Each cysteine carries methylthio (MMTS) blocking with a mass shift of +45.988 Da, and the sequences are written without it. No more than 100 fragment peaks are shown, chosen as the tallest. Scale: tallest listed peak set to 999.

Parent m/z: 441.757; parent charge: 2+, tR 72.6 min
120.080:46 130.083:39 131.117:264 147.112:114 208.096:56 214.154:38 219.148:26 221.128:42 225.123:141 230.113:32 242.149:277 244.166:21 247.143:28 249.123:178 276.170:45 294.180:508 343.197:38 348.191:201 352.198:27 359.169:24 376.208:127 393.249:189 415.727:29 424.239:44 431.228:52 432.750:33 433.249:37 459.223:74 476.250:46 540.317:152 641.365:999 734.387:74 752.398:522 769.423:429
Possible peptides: {"LQTFVFK": "near certain, 99%"}
Calculated monoisotopic mass: 881.5011 Da
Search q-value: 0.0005
Measured neutral mass: 881.499 Da
Marked peaks: 120.080 [F immonium] | 147.112 [y1+] | 214.154 [a2+] | 219.148 [int FV-CO] | 221.128 [int TF-CO] | 225.123 [b2-NH3+] | 230.113 [int QT] | 242.149 [b2+] | 247.143 [int FV] | 249.123 [int TF] | 276.170 [y2-H2O+] | 294.180 [y2+] | 343.197 [b3+] | 348.191 [int TFV] | 376.208 [y6-H2O++] | 393.249 [y3+] | 432.750 [prec-H2O++] | 433.249 [prec-H2O++ 13C] | 476.250 [int QTFV] | 540.317 [y4+] | 641.365 [y5+] | 752.398 [y6-NH3+] | 769.423 [y6+]

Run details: Sample organism: Paramecium triaurelia. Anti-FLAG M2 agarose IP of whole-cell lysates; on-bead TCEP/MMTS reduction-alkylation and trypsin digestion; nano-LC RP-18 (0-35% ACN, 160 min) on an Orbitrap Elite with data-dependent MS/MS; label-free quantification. Experimental condition: strain: 51; material: whole cells; time: about 1.5 h before onset of autogamy; extract: anti-FLAG immunoprecipitation. Digestion enzyme: trypsin. Acquired on LTQ Orbitrap Elite.